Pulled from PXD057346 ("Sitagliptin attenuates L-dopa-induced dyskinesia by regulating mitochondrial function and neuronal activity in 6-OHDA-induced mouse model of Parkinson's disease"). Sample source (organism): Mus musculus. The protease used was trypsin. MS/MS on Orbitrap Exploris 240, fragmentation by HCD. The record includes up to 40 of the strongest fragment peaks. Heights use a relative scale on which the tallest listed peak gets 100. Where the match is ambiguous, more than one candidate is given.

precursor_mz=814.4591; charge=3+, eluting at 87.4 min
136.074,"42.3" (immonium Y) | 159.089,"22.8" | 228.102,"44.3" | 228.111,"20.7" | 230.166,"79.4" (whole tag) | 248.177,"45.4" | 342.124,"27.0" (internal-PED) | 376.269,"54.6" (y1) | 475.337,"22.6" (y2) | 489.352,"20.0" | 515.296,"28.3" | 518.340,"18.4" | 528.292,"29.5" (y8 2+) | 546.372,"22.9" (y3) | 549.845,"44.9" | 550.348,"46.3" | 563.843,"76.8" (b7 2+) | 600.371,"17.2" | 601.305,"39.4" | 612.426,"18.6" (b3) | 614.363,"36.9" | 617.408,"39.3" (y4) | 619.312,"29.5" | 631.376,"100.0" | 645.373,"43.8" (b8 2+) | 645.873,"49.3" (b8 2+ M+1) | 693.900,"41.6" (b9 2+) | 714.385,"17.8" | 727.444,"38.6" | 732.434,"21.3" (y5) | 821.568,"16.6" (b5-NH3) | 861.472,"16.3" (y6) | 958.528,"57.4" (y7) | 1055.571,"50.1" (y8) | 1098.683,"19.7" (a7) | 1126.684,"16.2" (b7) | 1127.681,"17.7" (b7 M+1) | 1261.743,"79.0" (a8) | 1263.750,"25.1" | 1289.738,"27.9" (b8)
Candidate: (+229.16)-LLRLLQC(+57.02)YPPPEDAAVK(+229.16)
Assignment confidence: secure
Theoretical neutral mass: 2440.3918 Da
Precursor mass error: -14.9 ppm
Backbone bonds with an ion: 11 of 16
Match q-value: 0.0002
Species: Mus musculus
Precursor neutral mass: 2440.355 Da